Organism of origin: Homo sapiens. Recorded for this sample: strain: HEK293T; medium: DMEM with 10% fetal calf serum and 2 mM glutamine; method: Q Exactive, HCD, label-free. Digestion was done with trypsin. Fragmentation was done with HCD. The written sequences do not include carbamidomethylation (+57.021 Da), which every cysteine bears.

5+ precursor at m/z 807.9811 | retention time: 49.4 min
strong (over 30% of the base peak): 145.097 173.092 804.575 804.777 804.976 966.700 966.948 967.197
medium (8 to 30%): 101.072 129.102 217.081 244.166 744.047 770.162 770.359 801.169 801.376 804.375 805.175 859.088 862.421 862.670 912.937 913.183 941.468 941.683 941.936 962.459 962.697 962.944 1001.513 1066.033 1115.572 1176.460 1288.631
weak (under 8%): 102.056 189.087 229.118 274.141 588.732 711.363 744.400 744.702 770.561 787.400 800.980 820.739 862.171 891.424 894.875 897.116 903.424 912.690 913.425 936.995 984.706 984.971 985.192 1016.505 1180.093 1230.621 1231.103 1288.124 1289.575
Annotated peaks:
m/z 101.072: Imm-Q
m/z 102.056: Imm-E
m/z 129.102: y1-H2O
m/z 145.097: a2
m/z 173.092: b2
m/z 244.166: y2
m/z 274.141: b3
m/z 744.047: y18^3
m/z 804.375: prec-H2O^5
m/z 804.575: prec-NH3^5
m/z 804.777: prec-NH3^5+i
m/z 804.976: prec-NH3^5+2i
m/z 805.175: prec-NH3^5+3i
m/z 820.739: y20^3
m/z 859.088: y21^3
m/z 894.875: b16-H2O^2
m/z 903.424: y7
m/z 936.995: y15^2
m/z 1001.513: y16^2
m/z 1016.505: y8
m/z 1066.033: y17^2
m/z 1115.572: y18^2
m/z 1180.093: y19^2
m/z 1230.621: y20^2
m/z 1288.124: y21^2
m/z 1288.631: y21^2+i
ID: TATDSDERIDDEIDTEVEETQEEKIKLECEQIPK
Match probability: 0.90
Not ruled out: nothing close
Calculated mass: 4034.8638 Da; Mass error: +1.3 ppm; From protein: Zinc finger CCCH domain-containing protein 8 (ZC3H8, Q8N5P1); Taxon: Homo sapiens; Residues the ladder does not order: T1-A2, D4-I13, T20-K26, E28-I32, P33-K34